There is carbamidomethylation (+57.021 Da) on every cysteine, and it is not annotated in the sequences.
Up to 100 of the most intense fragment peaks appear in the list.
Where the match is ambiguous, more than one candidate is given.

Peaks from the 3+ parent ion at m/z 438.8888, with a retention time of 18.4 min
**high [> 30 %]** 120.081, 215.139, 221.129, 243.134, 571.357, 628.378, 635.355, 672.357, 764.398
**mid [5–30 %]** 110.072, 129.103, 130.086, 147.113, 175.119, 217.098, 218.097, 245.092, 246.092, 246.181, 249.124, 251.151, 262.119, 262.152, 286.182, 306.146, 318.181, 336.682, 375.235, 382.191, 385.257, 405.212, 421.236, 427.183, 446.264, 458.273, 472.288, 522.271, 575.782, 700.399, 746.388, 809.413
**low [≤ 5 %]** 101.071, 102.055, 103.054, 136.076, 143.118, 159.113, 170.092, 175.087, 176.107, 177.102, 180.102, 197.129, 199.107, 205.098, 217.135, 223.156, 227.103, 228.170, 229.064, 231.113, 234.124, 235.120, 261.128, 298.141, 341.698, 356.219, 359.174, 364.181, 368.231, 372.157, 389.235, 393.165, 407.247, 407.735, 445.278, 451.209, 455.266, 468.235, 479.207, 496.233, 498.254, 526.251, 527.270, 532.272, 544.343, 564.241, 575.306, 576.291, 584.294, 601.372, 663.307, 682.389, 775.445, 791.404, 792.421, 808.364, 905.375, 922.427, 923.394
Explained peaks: 147.113 -> y1 +K, 246.181 -> y2 +V, 446.264 -> y4 +AE, 575.306 -> y5 +E, 672.357 -> y6 +P, 336.682 -> y6^2, 809.413 -> y7 +H, 405.212 -> y7^2, 527.270 -> y9^2 +ML, 584.294 -> y10^2 +N, 262.119 -> b2 +FN, 393.165 -> b3 +M, 129.103 -> y1-18, 130.086 -> y1-17, 228.170 -> y2-18, 791.404 -> y7-18, 245.092 -> b2-17, 922.427 -> b8-18, 234.124 -> a2, 298.141 -> int(PEA), 359.174 -> int(NML), 382.191 -> int(MLH), 427.183 -> int(PEAE), 496.233 -> int(NMLH), 526.251 -> int(PEAEV), 102.055 -> immonium E, 110.072 -> immonium H, 120.081 -> immonium F
What it could be:
1) FNMLHPEAEVK (prob. 99%)
Calculated monoisotopic mass: 1313.6438 Da; Error: +0.6 ppm; Explained intensity: 30%; Cleavages seen: 9 of 10; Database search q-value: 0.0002; Protein match: Pyruvate dehydrogenase E1 component (VC_2414, Q9KPF4); Protein positions: 774-784; Organism: Vibrio cholerae; Observed mass: 1313.645 Da; Residues whose order the peaks leave open: A8-E9

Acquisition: The sample originates from Vibrio cholerae O1 biovar El Tor str. N16961. Experimental condition: strain: N16961; material: membrane fraction; fraction: gel band 10. Cleaved with trypsin. Tandem mass spectra were obtained on Orbitrap Fusion Lumos.